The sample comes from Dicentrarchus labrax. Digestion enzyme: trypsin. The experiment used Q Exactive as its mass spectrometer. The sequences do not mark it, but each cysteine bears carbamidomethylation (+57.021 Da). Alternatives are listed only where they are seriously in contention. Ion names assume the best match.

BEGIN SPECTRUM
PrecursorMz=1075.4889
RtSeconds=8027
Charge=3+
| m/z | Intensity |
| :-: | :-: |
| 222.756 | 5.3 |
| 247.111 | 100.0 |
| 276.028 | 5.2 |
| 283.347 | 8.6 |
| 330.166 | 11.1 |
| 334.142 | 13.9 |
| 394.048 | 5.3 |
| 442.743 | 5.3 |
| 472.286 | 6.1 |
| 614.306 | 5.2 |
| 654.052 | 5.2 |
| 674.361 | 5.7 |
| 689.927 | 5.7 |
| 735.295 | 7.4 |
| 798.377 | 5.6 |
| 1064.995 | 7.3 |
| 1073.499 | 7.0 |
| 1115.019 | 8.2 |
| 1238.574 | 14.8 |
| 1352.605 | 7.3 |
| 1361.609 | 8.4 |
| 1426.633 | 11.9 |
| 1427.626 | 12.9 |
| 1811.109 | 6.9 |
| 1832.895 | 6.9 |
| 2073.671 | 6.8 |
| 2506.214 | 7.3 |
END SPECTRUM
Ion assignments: 247.111 [y2]; 334.142 [y3]; 1427.626 [b13 iso1]; 1426.633 [b13]; 330.166 [b3]; 1115.019 [b21-H2O^2]; 1352.605 [b25-NH3^2]; 1064.995 [b20-NH3^2]; 1073.499 [b20^2]; 798.377 [b7]
Top candidate: TLDSLMHNEAEANPGHLDSLTLDMDVASPM (toss-up, 60%) / none of these (toss-up, 40%)
Observed mass: 3223.445 Da